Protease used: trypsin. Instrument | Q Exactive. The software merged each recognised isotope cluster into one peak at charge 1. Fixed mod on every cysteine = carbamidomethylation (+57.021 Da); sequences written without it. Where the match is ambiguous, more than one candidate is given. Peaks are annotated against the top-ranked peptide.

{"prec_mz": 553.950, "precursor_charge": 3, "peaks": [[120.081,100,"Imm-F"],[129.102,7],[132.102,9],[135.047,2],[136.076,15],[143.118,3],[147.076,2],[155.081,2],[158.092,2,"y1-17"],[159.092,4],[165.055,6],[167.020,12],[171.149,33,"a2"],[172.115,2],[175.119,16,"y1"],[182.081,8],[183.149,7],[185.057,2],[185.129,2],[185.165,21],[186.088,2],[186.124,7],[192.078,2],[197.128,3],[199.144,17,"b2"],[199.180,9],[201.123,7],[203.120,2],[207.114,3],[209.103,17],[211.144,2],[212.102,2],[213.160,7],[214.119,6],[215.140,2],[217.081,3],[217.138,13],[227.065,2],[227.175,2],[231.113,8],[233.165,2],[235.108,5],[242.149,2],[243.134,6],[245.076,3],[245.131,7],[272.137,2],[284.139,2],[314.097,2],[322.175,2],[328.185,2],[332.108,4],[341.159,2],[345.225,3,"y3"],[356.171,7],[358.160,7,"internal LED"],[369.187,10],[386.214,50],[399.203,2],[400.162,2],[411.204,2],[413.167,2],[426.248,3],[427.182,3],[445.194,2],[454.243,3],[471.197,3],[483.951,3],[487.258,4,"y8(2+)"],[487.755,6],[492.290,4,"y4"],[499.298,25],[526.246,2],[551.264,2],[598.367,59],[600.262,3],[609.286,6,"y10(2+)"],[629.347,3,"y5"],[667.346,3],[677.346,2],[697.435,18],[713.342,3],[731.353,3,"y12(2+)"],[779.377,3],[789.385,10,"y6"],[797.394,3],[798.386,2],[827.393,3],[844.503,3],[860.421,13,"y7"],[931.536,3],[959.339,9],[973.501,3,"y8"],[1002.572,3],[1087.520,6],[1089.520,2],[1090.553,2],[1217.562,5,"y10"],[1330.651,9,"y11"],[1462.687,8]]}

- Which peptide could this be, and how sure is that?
  - VVMLEDLACHFGLR	0.99